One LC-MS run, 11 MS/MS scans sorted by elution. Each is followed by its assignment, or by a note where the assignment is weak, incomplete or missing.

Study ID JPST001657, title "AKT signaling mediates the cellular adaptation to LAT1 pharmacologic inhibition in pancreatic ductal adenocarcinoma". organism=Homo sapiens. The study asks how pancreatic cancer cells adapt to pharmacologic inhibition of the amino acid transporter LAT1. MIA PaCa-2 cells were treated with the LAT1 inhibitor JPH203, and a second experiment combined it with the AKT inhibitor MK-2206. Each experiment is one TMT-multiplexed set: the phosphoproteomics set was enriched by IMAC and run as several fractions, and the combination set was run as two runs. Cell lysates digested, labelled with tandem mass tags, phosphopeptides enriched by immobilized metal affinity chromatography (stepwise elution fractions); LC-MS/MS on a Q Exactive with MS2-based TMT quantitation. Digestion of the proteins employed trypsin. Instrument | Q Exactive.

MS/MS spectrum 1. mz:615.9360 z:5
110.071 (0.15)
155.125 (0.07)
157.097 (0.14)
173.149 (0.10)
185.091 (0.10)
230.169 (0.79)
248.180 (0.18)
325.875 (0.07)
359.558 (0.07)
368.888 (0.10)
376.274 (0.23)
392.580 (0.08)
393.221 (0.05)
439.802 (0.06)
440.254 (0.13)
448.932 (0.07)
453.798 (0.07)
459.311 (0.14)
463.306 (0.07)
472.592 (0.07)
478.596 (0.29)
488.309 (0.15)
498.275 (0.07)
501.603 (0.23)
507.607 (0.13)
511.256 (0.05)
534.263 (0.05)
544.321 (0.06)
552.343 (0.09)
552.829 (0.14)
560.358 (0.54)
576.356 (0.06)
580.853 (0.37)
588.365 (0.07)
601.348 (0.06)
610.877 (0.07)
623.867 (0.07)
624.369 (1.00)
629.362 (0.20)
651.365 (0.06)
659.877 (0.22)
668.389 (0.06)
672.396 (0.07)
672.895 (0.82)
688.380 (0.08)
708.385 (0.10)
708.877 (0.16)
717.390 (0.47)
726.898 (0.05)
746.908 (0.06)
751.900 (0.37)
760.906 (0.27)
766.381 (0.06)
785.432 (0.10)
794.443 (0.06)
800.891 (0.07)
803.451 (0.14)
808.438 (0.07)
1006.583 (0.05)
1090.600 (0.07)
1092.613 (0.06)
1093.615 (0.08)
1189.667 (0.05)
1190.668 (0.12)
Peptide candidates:
#1 [TMT6plex]-RK[TMT6plex]YS[Phospho]EVDDSLPSGGEK[TMT6plex]PSK[TMT6plex], confident, 99%
Modified residues: a TMT 6/10/11-plex tag on the N-terminus, a TMT 6/10/11-plex tag on K2, phosphorylation on S4, a TMT 6/10/11-plex tag on K16 and a TMT 6/10/11-plex tag on K19
Matched intensity: 59%
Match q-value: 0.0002
Protein match: CTD small phosphatase-like protein 2 (CTDSPL2, Q05D32)
Precursor neutral mass: 3074.644 Da
Fragment annotation: y1+ at 376.274 | y2+ at 463.306 | y3+ at 560.358 | y4++ at 459.311 | y6++ at 552.343 | y7++ at 580.853 | y8++ at 624.369 | y9++ at 672.895 | y9+++ at 448.932 | b3++ at 453.798 | b8++ at 766.381 | b8+++ at 511.256 | b4-H3PO4++ at 488.309 | b5-H3PO4++ at 552.829 | b7-H3PO4++ at 659.877 | b8-H3PO4++ at 717.390 | b9-H3PO4++ at 760.906 | b9-H2O++ at 800.891 | int. PS-CO at 157.097 | int. PS at 185.091 | int. GGEK[TMT6plex] at 601.348 | int. PSGGEK[TMT6plex] at 785.432 | whole tag at 230.169

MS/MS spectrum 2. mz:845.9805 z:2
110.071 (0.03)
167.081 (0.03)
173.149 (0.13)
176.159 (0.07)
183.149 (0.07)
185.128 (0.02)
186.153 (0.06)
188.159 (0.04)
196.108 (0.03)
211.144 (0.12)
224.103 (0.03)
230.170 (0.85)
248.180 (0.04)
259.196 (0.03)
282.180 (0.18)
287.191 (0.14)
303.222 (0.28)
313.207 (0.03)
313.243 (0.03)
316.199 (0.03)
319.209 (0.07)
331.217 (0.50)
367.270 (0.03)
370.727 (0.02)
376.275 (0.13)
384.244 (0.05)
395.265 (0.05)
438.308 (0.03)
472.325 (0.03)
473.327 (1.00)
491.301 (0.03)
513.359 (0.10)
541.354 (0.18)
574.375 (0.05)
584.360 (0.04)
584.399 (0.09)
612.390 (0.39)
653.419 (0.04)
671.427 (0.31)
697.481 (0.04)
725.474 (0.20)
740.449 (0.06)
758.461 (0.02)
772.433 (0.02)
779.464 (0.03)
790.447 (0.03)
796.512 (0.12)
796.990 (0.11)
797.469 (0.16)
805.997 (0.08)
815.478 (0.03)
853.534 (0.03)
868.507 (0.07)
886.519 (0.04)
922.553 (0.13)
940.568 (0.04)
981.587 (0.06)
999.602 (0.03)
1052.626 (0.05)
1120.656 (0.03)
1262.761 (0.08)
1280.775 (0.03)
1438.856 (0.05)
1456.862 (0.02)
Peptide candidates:
#1 [TMT6plex]-TPLALAGS[Phospho]PTPK[TMT6plex], confident, 99%
Modified residues: a TMT 6/10/11-plex tag on the N-terminus, phosphorylation on S8 and a TMT 6/10/11-plex tag on K12
Matched intensity: 80%
Protein match: Protein Wiz (WIZ, O95785)
Precursor neutral mass: 1689.946 Da
Fragment annotation: y1+ at 376.275 | y2+ at 473.327 | y3+ at 574.375 | y4+ at 671.427 | b1+ at 331.217 | b3+ at 541.354 | b4+ at 612.390 | b5+ at 725.474 | b6+ at 796.512 | b7+ at 853.534 | y4-H2O+ at 653.419 | y5-H3PO4+ at 740.449 | y6-H3PO4+ at 797.469 | y7-H3PO4+ at 868.507 | y8-H3PO4+ at 981.587 | y8-H3PO4++ at 491.301 | y9-H3PO4+ at 1052.626 | y11-H3PO4+ at 1262.761 | b8-H3PO4+ at 922.553 | b10-H3PO4+ at 1120.656 | a1+ at 303.222 | a3+ at 513.359 | a4+ at 584.399 | a5+ at 697.481 | precursor-H3PO4++ at 796.990 | int. PL-CO at 183.149 | int. LA at 185.128 | int. PL at 211.144 | int. PLA at 282.180 | int. PLAL at 395.265 | whole tag at 230.170

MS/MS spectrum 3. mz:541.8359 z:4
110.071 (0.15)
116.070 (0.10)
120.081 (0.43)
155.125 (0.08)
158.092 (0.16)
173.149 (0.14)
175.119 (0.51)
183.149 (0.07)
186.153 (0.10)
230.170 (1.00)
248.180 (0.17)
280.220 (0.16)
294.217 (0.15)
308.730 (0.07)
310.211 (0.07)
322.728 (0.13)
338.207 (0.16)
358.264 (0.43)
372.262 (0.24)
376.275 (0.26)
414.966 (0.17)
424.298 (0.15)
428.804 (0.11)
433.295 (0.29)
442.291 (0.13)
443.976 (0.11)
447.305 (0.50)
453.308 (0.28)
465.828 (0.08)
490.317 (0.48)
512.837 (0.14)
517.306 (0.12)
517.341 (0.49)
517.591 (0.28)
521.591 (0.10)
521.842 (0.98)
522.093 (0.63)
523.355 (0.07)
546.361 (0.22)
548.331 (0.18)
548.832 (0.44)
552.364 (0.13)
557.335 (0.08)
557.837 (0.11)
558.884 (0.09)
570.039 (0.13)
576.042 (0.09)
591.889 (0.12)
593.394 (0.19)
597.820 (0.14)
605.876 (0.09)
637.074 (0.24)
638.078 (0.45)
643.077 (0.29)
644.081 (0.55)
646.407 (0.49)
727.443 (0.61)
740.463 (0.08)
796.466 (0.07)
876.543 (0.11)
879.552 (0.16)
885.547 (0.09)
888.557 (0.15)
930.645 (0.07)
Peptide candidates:
#1 [TMT6plex]-K[TMT6plex]GVLGK[TMT6plex]S[Phospho]PLSALAR, confident, 99%
Modified residues: a TMT 6/10/11-plex tag on the N-terminus, a TMT 6/10/11-plex tag on K1, a TMT 6/10/11-plex tag on K6 and phosphorylation on S7
Matched intensity: 28%
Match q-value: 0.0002
Protein match: Myb-binding protein 1A (MYBBP1A, Q9BQG0)
Precursor neutral mass: 2163.314 Da
Fragment annotation: y1+ at 175.119 | y5+ at 517.306 | y7+ at 727.443 | b1++ at 294.217 | b2++ at 322.728 | b3++ at 372.262 | b4++ at 428.804 | b6+++ at 424.298 | y1-NH3+ at 158.092 | y8-H3PO4+ at 796.466 | y10-H3PO4++ at 605.876 | y13-H3PO4++ at 740.463 | precursor-H3PO4++++ at 517.341 | whole tag at 230.170 | precursor-H3PO4++++ M+1 at 517.591

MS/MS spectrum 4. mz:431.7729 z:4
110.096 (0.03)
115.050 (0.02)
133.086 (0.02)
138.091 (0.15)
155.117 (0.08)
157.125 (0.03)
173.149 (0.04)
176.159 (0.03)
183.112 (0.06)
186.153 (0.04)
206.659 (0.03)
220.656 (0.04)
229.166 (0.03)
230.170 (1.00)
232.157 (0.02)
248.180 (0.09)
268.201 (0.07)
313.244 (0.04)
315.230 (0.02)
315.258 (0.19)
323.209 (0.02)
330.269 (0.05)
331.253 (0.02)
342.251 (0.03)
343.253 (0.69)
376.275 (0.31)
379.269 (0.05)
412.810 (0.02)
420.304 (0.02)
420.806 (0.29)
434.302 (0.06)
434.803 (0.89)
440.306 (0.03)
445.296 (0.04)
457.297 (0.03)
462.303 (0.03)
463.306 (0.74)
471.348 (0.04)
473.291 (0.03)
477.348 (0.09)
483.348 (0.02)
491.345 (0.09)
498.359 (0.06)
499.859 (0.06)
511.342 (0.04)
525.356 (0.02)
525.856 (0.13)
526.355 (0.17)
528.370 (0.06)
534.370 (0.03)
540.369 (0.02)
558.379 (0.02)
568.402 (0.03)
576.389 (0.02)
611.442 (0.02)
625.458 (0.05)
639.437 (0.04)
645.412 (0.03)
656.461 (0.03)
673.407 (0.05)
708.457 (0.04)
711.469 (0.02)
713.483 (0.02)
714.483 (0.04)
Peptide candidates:
#1 [TMT6plex]-LPAK[TMT6plex]LS[Phospho]ISK[TMT6plex], confident, 99%
Modified residues: a TMT 6/10/11-plex tag on the N-terminus, a TMT 6/10/11-plex tag on K4, phosphorylation on S6 and a TMT 6/10/11-plex tag on K9
Matched intensity: 68%
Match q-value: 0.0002
Protein match: Caveolae-associated protein 1 (CAVIN1, Q6NZI2)
Precursor neutral mass: 1723.062 Da
Fragment annotation: y1+ at 376.275 | y2+ at 463.306 | y2++ at 232.157 | y3+ at 576.389 | b1+ at 343.253 | b2+ at 440.306 | b3+ at 511.342 | b4++ at 434.803 | b5++ at 491.345 | y2-H2O+ at 445.296 | y3-H2O+ at 558.379 | y4-H3PO4+ at 645.412 | y4-H3PO4++ at 323.209 | b6-H3PO4++ at 525.856 | a1+ at 315.258 | a3+ at 483.348 | int. K[TMT6plex]L at 471.348 | int. PAK[TMT6plex] at 526.355 | int. PAK[TMT6plex]L at 639.437 | whole tag at 230.170

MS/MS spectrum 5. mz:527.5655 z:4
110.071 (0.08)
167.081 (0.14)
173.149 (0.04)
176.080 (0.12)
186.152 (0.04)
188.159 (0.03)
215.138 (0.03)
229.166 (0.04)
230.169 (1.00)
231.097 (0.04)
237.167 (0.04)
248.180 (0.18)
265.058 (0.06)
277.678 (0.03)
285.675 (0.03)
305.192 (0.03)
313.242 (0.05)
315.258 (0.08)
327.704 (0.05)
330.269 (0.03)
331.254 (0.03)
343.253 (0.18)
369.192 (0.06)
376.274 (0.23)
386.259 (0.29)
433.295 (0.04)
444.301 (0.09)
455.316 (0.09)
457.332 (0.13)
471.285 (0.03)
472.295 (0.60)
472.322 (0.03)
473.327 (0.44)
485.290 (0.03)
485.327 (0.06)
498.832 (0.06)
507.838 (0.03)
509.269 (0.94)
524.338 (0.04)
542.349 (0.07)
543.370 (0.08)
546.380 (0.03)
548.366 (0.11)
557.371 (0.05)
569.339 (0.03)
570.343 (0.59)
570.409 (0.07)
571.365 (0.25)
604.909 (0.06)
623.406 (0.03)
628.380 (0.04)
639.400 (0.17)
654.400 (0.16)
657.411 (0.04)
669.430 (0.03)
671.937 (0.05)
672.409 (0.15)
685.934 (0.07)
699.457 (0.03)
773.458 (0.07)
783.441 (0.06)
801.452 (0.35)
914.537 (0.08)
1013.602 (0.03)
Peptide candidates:
#1 [TMT6plex]-LEVTEIVK[TMT6plex]PS[Phospho]PK[TMT6plex], confident, 99%
Modified residues: a TMT 6/10/11-plex tag on the N-terminus, a TMT 6/10/11-plex tag on K8, phosphorylation on S10 and a TMT 6/10/11-plex tag on K12
Matched intensity: 59%
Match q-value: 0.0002
Protein match: E3 ubiquitin-protein ligase RBBP6 (RBBP6, Q7Z6E9)
Precursor neutral mass: 2106.233 Da
Fragment annotation: y1+ at 376.274 | y2+ at 473.327 | y2++ at 237.167 | y4++ at 369.192 | b1+ at 343.253 | b2+ at 472.295 | b3+ at 571.365 | b4+ at 672.409 | b5+ at 801.452 | b6+ at 914.537 | b7+ at 1013.602 | b8++ at 685.934 | y2-H2O+ at 455.316 | y3-H3PO4+ at 542.349 | y4-H3PO4+ at 639.400 | y5-H3PO4++ at 498.832 | y6-H3PO4++ at 548.366 | y7-H3PO4++ at 604.909 | y8-H3PO4++ at 669.430 | b4-H2O+ at 654.400 | b5-H2O+ at 783.441 | a1+ at 315.258 | a2+ at 444.301 | a3+ at 543.370 | a5+ at 773.458 | int. TE at 231.097 | int. PS[Phospho] at 265.058 | int. VK[TMT6plex] at 457.332 | int. EIVK[TMT6plex] at 699.457 | whole tag at 230.169

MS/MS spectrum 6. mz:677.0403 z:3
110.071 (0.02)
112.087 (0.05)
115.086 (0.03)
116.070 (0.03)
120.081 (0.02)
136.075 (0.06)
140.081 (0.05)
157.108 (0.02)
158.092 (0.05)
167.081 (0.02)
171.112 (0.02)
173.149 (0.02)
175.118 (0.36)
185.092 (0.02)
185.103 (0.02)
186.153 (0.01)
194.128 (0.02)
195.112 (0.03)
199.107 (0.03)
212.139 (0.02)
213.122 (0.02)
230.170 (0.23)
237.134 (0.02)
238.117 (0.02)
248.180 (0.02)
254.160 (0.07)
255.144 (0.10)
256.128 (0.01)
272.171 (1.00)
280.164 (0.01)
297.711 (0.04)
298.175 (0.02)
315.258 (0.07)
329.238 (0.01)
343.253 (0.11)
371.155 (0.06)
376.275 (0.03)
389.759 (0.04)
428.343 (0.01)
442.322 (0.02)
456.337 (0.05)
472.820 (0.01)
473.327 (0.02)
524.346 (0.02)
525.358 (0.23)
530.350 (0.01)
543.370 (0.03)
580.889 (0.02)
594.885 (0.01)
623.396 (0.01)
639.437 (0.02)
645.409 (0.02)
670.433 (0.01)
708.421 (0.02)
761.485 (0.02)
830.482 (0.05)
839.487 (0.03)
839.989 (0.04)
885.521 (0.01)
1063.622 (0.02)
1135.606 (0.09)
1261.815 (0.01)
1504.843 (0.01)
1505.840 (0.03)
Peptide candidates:
#1 [TMT6plex]-LLS[Phospho]PRPSLLTPTGDPR, likely, 70%
#2 [TMT6plex]-LLSPRPSLLT[Phospho]PTGDPR, unlikely, 15%
#3 [TMT6plex]-LLSPRPS[Phospho]LLTPTGDPR, unlikely, 15%
Too few site-determining ions to place the modification firmly.
Protein match: Nuclear receptor corepressor 2 (NCOR2, Q9Y618)
Precursor neutral mass: 2028.099 Da
Fragment annotation for the leading candidate: y1+ at 175.118 | y2+ at 272.171 | b1+ at 343.253 | b2+ at 456.337 | y1-H2O+ at 157.108 | y1-NH3+ at 158.092 | y2-H2O+ at 254.160 | y2-NH3+ at 255.144 | y11-H2O+ at 1135.606 | b3-H3PO4+ at 525.358 | b5-H3PO4++ at 389.759 | b9-H3PO4++ at 594.885 | b10-H3PO4++ at 645.409 | b14-H3PO4++ at 830.482 | a1+ at 315.258 | a2+ at 428.343 | int. PS-H2O at 167.081 | int. TP-CO at 171.112 | int. PS at 185.092 | int. TP at 199.107 | int. PTG-H2O at 238.117 | int. PTG at 256.128 | int. PSL-H2O at 280.164 | int. PSL at 298.175 | int. PTGD at 371.155 | imm. R-NH3 at 112.087 | whole tag at 230.170

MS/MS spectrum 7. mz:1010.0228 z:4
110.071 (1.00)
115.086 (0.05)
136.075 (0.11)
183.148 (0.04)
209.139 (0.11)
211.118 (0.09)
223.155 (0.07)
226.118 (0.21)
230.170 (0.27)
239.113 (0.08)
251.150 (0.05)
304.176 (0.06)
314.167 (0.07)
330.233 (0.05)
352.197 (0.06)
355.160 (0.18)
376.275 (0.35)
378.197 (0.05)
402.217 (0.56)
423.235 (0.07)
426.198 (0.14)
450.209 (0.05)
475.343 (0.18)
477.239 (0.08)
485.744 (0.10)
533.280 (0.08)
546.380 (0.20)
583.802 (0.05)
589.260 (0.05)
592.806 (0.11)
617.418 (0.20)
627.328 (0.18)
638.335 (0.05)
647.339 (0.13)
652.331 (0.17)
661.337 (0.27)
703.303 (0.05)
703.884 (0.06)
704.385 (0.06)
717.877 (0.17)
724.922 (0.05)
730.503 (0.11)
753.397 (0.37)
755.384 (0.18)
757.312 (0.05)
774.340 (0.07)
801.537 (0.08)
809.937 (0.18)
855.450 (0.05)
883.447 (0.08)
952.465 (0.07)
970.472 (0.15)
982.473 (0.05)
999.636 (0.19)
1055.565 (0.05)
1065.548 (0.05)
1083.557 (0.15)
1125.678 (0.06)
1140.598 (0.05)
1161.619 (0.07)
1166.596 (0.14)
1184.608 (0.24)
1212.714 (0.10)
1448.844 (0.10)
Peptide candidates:
#1 [TMT6plex]-GDPQQQSITHIAIPQEAYNAVHVSGS[Phospho]PTALAAVK[TMT6plex], likely, 80%
#2 [TMT6plex]-GDPQQQSITHIAIPQEAYNAVHVS[Phospho]GSPTALAAVK[TMT6plex], unlikely, 10%
Too few site-determining ions to place the modification firmly.
Protein match: Transcriptional regulator QRICH1 (QRICH1, Q2TAL8)
Precursor neutral mass: 4036.062 Da
Fragment annotation for the leading candidate: y1+ at 376.275 | y2+ at 475.343 | y3+ at 546.380 | y4+ at 617.418 | y5+ at 730.503 | y6+ at 801.537 | y8+ at 999.636 | b2+ at 402.217 | b4+ at 627.328 | b5+ at 755.384 | b6+ at 883.447 | b7+ at 970.472 | b8+ at 1083.557 | b9+ at 1184.608 | b10++ at 661.337 | b11++ at 717.877 | b12++ at 753.397 | b13++ at 809.937 | y10-H3PO4+ at 1125.678 | y11-H3PO4+ at 1212.714 | y11-NH3++ at 647.339 | y13-H3PO4+ at 1448.844 | y13-H3PO4++ at 724.922 | b7-H2O+ at 952.465 | b8-H2O+ at 1065.548 | b9-H2O+ at 1166.596 | b10-H2O++ at 652.331 | a6+ at 855.450 | a8+ at 1055.565 | int. TH-CO at 211.118 | int. HI-CO at 223.155 | int. PQ at 226.118 | int. TH at 239.113 | int. HI at 251.150 | int. ITH at 352.197 | int. PQE at 355.160 | int. THIA at 423.235 | int. PQEA at 426.198 | int. PQEAY at 589.260 | int. PQEAYN at 703.303 | imm. H at 110.071 | imm. Y at 136.075 | whole tag at 230.170

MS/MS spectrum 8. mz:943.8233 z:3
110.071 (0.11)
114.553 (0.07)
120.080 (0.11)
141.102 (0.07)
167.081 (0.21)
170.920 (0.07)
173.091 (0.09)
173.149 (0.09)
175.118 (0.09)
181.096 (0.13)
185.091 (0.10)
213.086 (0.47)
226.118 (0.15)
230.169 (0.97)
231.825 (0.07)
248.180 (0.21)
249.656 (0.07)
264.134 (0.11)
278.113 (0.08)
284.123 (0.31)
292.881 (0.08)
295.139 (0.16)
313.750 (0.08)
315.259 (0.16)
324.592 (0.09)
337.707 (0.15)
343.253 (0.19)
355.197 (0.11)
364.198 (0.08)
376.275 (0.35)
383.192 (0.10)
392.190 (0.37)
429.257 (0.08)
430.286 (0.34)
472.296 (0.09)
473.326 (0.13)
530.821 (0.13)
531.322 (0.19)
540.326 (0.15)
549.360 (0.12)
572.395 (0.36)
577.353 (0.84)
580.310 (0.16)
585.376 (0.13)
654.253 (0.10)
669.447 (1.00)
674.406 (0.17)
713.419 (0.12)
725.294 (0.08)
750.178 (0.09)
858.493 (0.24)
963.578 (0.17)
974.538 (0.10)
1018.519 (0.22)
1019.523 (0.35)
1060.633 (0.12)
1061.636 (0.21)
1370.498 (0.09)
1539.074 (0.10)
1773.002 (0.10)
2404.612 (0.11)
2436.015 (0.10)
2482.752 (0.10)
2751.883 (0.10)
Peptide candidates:
#1 [TMT6plex]-ISFPPSC[Carbamidomethyl]PDAVVATPPGAS[Phospho]PPVK[TMT6plex], confident, 99%
Modified residues: a TMT 6/10/11-plex tag on the N-terminus, carbamidomethylation on C7, phosphorylation on S19 and a TMT 6/10/11-plex tag on K23
Matched intensity: 52%
Protein match: Actin filament-associated protein 1-like 2 (AFAP1L2, Q8N4X5)
Precursor neutral mass: 2828.448 Da
Fragment annotation: y1+ at 376.275 | y3+ at 572.395 | y4+ at 669.447 | b1+ at 343.253 | b2+ at 430.286 | b3+ at 577.353 | b4+ at 674.406 | b6+ at 858.493 | b7+ at 1018.519 | y8-H3PO4+ at 963.578 | y9-H3PO4+ at 1060.633 | y9-H3PO4++ at 530.821 | a1+ at 315.259 | a3+ at 549.360 | int. PGA at 226.118 | int. PDA at 284.123 | int. PDAV at 383.192 | int. PPSC[Carbamidomethyl]PD at 654.253 | imm. F at 120.080 | whole tag at 230.169

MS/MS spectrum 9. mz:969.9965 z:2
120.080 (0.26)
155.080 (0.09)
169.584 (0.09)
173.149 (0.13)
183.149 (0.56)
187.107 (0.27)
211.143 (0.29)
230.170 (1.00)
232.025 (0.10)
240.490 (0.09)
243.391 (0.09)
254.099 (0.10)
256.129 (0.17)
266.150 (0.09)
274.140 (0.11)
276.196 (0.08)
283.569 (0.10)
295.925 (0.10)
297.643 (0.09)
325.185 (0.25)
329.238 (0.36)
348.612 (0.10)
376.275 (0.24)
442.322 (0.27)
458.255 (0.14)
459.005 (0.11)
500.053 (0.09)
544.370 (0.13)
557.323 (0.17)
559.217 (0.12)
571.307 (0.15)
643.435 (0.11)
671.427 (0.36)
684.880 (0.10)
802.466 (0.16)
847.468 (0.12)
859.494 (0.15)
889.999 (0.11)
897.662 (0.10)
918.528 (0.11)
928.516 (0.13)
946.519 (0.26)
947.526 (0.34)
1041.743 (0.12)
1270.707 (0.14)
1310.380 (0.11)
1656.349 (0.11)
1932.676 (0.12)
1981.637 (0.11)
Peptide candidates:
#1 [TMT6plex]-VLTQMGSPLNPISS[Phospho]VS, possible, 50%
#2 [TMT6plex]-VLTQMGSPLNPIS[Phospho]SVS, unlikely, 25%
#3 [TMT6plex]-VLTQMGSPLNPISSVS[Phospho], unlikely, 25%
Too few site-determining ions to place the modification firmly.
Protein match: Mothers against decapentaplegic homolog 5 (SMAD5, Q99717)
Precursor neutral mass: 1937.978 Da
Fragment annotation for the leading candidate: b1+ at 329.238 | b2+ at 442.322 | b4+ at 671.427 | b5+ at 802.466 | b6+ at 859.494 | b7+ at 946.519 | b10+ at 1270.707 | y2-H2O+ at 187.107 | y3-H3PO4+ at 274.140 | y6-H3PO4+ at 571.307 | b7-H2O+ at 928.516 | a4+ at 643.435 | a7+ at 918.528 | int. PLN at 325.185 | whole tag at 230.170

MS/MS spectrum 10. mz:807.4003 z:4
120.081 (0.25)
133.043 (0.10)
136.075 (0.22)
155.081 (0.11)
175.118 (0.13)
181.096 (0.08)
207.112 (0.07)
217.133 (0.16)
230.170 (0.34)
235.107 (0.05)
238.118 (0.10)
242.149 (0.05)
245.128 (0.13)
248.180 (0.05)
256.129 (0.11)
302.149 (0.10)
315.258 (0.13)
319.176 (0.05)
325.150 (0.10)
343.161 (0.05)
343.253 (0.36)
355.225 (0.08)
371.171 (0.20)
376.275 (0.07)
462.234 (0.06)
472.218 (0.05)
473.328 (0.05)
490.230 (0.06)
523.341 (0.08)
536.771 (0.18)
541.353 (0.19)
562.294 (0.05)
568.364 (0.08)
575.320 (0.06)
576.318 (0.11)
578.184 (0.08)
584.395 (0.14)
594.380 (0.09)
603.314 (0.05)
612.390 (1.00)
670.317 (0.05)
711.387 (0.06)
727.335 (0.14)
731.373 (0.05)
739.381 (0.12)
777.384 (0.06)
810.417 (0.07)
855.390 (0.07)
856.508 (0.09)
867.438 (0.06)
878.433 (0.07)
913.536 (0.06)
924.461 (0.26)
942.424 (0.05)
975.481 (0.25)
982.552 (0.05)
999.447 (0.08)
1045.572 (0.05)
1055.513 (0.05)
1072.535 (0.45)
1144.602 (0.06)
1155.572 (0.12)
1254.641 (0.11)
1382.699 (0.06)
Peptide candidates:
#1 [TMT6plex]-LPTAPFGC[Carbamidomethyl]APGTSFLQVT[Phospho]PPTSQNTTAR, confident, 98%
Modified residues: a TMT 6/10/11-plex tag on the N-terminus, carbamidomethylation on C8 and phosphorylation on T18
Matched intensity: 69%
Protein match: Zinc finger protein 280C (ZNF280C, Q8ND82)
Precursor neutral mass: 3225.572 Da
Fragment annotation: y1+ at 175.118 | y5+ at 562.294 | y7+ at 777.384 | y8+ at 878.433 | y9+ at 975.481 | y10+ at 1072.535 | y10++ at 536.771 | b1+ at 343.253 | b3+ at 541.353 | b4+ at 612.390 | b6+ at 856.508 | b7+ at 913.536 | b9+ at 1144.602 | y10-NH3+ at 1055.513 | y11-H3PO4+ at 1155.572 | y12-H3PO4+ at 1254.641 | y13-H3PO4+ at 1382.699 | b3-H2O+ at 523.341 | b4-H2O+ at 594.380 | a1+ at 315.258 | a4+ at 584.395 | int. PG at 155.081 | int. SF-CO at 207.112 | int. PF-CO at 217.133 | int. SF at 235.107 | int. PGT-H2O at 238.118 | int. LQ at 242.149 | int. PF at 245.128 | int. PGT at 256.129 | int. PFG at 302.149 | int. PGTS at 343.161 | int. PGTSF at 490.230 | int. PGTSFL at 603.314 | imm. F at 120.081 | imm. C(cam) at 133.043 | whole tag at 230.170

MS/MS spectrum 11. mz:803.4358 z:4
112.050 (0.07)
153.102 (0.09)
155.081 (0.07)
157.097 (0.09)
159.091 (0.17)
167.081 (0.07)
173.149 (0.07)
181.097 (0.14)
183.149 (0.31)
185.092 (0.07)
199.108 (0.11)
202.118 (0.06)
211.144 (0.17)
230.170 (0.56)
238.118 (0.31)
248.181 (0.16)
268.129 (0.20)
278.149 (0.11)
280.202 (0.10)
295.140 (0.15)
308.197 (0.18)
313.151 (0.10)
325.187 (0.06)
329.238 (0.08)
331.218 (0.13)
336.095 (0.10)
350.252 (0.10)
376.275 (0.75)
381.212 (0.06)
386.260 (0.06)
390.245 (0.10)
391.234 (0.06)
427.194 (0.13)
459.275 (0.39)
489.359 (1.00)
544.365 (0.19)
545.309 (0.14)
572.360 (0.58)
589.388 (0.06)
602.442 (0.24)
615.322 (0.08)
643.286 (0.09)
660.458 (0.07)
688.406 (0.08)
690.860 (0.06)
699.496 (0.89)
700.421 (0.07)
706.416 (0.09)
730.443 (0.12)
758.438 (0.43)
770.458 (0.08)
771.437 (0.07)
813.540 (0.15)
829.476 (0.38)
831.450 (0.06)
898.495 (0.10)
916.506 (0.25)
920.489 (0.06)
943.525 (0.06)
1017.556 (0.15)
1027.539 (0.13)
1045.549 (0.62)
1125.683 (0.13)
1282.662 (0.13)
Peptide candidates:
#1 [TMT6plex]-TQLWASEPGT[Phospho]PPLPTSLPSQNPILK[TMT6plex], probable, 90%
#2 [TMT6plex]-TQLWASEPGTPPLPTS[Phospho]LPSQNPILK[TMT6plex], unlikely, 5%
Too few site-determining ions to place the modification firmly.
Modified residues: a TMT 6/10/11-plex tag on the N-terminus, phosphorylation on T10 and a TMT 6/10/11-plex tag on K25
Matched intensity: 79%
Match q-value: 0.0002
Protein match: Serrate RNA effector molecule homolog (SRRT, Q9BXP5)
Precursor neutral mass: 3209.714 Da
Fragment annotation for the leading candidate: y1+ at 376.275 | y2+ at 489.359 | y3+ at 602.442 | y4+ at 699.496 | y4++ at 350.252 | y5+ at 813.540 | y8+ at 1125.683 | b1+ at 331.218 | b2+ at 459.275 | b3+ at 572.360 | b4+ at 758.438 | b5+ at 829.476 | b6+ at 916.506 | b7+ at 1045.549 | b6-H2O+ at 898.495 | b7-H2O+ at 1027.539 | b10-H3PO4+ at 1282.662 | a3+ at 544.365 | a4+ at 730.443 | a7+ at 1017.556 | int. PG at 155.081 | int. PS-CO at 157.097 | int. PS-H2O at 167.081 | int. PT-H2O at 181.097 | int. PL-CO at 183.149 | int. PS at 185.092 | int. PT at 199.108 | int. PL at 211.144 | int. PSQ-H2O at 295.140 | int. PPL at 308.197 | int. PSQ at 313.151 | int. NPI at 325.187 | int. PGT[Phospho] at 336.095 | int. PSQN at 427.194 | int. PGT[Phospho]PPL at 643.286 | imm. W at 159.091 | whole tag at 230.170